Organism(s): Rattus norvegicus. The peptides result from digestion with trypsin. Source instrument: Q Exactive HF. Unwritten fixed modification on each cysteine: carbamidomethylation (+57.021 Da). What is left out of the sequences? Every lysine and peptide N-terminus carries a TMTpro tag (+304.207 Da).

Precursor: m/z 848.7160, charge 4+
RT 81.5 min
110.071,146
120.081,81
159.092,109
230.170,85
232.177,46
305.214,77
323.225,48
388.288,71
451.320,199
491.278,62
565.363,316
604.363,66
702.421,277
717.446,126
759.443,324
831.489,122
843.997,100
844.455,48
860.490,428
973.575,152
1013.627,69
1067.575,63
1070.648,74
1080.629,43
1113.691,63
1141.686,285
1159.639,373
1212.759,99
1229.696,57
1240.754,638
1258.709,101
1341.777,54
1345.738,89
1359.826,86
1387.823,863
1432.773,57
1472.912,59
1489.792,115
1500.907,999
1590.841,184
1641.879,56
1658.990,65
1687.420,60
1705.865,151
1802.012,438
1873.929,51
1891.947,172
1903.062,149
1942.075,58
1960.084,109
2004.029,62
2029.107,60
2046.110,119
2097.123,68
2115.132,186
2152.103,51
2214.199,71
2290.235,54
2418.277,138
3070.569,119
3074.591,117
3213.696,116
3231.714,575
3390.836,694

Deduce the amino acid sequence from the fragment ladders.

The precursor at m/z 848.7160, charge 4+, has a neutral mass of 3390.835 Da.

The y-ion series, read from the C-terminus, with a start of 19.018 (water plus a proton):
y1 451.320: +432.302 = K(+304.21)
y2 565.363: +114.043 = N
y3 702.421: +137.058 = H
y4 759.443: +57.022 = G
y5 860.490: +101.047 = T
y6 973.575: +113.085 = L/I
y ion 1159.639: +186.064 = a gap, perhaps W, or A + D, or E + G
y ion 1258.709: +99.070 = V
y ion 1345.738: +87.029 = S
y ion 1432.773: +87.035 = S
y ion 1489.792: +57.019 = G
y ion 1590.841: +101.049 = T
y ion 1705.865: +115.024 = D
y ion 1891.947: +186.082 = W
y ion 2152.103: +260.156 = a gap, perhaps F + L/I
Going from the last y ion to the whole peptide (MH+): 1239.74 = a gap (residues unknown)

With a proton (1.007) as the starting point, the b ladder from the N-terminus reads:
b ion 1013.627: +1012.620 = a gap (residues unknown)
b ion 1070.648: +57.021 = G
b ion 1141.686: +71.038 = A
b ion 1240.754: +99.068 = V
b ion 1387.823: +147.069 = F
b ion 1500.907: +113.084 = L/I
b ion 1802.012: +301.105 = a gap, perhaps D + W
b ion 1903.062: +101.050 = T
b ion 1960.084: +57.022 = G
b ion 2290.235: +330.151 = a gap (residues unknown)

From b 2290.235, y 1159.639 and the neutral mass: 57.02 = G
From b 2290.235, y 973.575 and the neutral mass: 129.04 = E

Combined: [1012.620 Da]GAVFLWDTGSSVGELTGHNK. These steps give only the mass of each gap. Any L could be I.

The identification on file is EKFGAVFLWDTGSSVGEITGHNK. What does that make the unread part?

1012.620: [TMTpro]-EK[TMTpro]F, 1012.620 by calculation
Peptide mass: 3390.839 Da (calculated).

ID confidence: 0.98
Labelled peaks: 110.071 imm. H; 120.081 imm. F; 159.092 imm. W; 305.214 whole tag; 451.320 y1; 565.363 y2; 702.421 y3; 759.443 y4; 843.997 b9^2; 844.455 precursor-NH3^4; 860.490 y5; 973.575 y6; 1013.627 b3; 1067.575 b14^2; 1070.648 b4; 1113.691 a5; 1141.686 b5; 1159.639 y8; 1212.759 a6; 1240.754 b6; 1258.709 y9; 1345.738 y10; 1359.826 a7; 1387.823 b7; 1432.773 y11; 1472.912 a8; 1489.792 y12; 1500.907 b8; 1590.841 y13; 1705.865 y14; 1802.012 b10; 1873.929 y15-H2O; 1891.947 y15; 1903.062 b11; 1942.075 b12-H2O; 1960.084 b12; 2029.107 b13-H2O; 2152.103 y17; 2290.235 b16